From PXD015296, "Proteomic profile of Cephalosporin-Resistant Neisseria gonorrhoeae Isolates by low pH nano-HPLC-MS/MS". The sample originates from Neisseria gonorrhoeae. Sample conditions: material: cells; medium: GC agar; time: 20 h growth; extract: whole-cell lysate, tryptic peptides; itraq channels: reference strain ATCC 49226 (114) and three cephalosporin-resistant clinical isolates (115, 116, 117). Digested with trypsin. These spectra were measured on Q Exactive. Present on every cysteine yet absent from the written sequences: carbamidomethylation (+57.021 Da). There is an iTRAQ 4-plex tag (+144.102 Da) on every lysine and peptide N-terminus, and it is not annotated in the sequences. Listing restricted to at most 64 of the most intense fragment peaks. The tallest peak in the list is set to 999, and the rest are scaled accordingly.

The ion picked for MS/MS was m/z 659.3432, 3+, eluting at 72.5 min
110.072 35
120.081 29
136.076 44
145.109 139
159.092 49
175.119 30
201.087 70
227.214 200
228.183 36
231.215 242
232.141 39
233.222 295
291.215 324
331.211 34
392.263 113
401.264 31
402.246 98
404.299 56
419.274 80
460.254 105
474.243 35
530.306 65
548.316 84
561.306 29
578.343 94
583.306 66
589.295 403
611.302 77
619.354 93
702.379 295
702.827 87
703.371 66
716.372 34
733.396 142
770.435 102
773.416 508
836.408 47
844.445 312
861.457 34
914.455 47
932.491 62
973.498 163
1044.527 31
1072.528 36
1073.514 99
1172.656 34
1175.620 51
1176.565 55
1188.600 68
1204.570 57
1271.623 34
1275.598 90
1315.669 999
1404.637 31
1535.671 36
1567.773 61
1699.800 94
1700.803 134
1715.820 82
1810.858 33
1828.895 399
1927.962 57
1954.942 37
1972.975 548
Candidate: SVEELAAEAAQNAEQK (prob. 0.99)
Modified residues: only the fixed ones | Calculated mass: 1975.0102 Da | Explained intensity: 35% | Cleavages seen: 14 of 15 | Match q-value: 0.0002 | Neutral mass: 1975.008 Da | Residues whose order the peaks leave open: A7-E8
What each peak is: 291.215: y1 | 419.274: y2 | 548.316: y3 | 619.354: y4 | 733.396: y5 | 861.457: y6 | 932.491: y7 | 232.141: b1 | 331.211: b2 | 460.254: b3 | 589.295: b4 | 702.379: b5 | 773.416: b6 | 973.498: b8 | 1044.527: b9 | 401.264: y2-H2O | 402.246: y2-NH3 | 530.306: y3-H2O | 716.372: y5-NH3 | 145.109: tag ion